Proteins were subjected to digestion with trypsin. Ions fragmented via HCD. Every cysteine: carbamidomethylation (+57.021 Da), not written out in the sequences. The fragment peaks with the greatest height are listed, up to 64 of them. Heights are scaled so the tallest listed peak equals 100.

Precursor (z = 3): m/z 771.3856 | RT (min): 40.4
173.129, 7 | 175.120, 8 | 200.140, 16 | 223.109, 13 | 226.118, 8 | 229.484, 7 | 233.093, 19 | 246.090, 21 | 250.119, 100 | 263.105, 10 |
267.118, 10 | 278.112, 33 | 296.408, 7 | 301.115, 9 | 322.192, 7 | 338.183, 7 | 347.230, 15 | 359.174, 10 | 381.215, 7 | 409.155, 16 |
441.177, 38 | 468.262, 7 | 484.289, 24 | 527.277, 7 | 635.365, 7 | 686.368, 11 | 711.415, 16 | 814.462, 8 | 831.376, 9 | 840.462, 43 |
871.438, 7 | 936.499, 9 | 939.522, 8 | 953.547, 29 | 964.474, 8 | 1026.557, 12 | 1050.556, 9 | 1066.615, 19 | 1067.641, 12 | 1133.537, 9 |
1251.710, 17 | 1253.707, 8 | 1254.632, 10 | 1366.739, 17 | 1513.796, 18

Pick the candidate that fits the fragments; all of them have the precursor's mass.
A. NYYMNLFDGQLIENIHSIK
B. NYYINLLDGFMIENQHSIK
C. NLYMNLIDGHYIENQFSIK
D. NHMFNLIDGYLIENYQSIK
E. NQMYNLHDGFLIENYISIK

Best fit: A

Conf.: 0.99
Marked peaks: {"246.090": "MN internal", "250.119": "a2", "263.105": "FD internal", "278.112": "b2", "301.115": "DGQ internal", "338.183": "IHS internal", "347.230": "y3", "359.174": "MNL internal", "409.155": "YMN internal", "441.177": "b3", "484.289": "y4", "711.415": "y6", "840.462": "y7", "936.499": "y16^2+", "953.547": "y8", "1066.615": "y9", "1251.710": "y11", "1366.739": "y12", "1513.796": "y13"}